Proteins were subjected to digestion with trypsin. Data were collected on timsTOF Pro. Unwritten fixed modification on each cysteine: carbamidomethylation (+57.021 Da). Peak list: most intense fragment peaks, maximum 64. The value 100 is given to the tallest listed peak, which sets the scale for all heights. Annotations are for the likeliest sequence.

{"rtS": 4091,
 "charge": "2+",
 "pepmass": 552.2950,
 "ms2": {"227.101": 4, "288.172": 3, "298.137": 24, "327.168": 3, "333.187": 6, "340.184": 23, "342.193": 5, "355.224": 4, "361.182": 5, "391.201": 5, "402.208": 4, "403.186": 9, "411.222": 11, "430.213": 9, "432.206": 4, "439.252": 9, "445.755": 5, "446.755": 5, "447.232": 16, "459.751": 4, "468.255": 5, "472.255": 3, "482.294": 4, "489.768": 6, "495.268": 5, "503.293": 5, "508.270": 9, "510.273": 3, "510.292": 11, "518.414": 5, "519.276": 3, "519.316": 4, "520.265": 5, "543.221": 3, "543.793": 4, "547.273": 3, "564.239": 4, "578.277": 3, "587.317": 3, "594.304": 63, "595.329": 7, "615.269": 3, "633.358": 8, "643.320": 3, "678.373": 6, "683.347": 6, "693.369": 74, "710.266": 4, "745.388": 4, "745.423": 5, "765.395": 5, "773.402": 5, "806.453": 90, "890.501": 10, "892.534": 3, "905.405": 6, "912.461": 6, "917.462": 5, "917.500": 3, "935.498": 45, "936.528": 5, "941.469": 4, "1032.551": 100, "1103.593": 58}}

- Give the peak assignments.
  1032.551 y(8)+
806.453 y(6)+
693.369 y(5)+
594.304 y(4)+
935.498 y(7)+
298.137 b(3)+
340.184 internal PEI
447.232 y(3)+
411.222 b(4)+
510.292 b(5)+
508.270 y(8)-NH3++
430.213 y(3)-NH3+
439.252 internal PEIV
333.187 y(2)+
468.255 y(7)++
482.294 a(5)+
543.793 prec-NH3++
227.101 internal PE
917.500 y(7)-H2O+

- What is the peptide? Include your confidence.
  APEIVFNWK [99%]

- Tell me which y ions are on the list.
  y2, y3, y4, y5, y6, y7 and y8.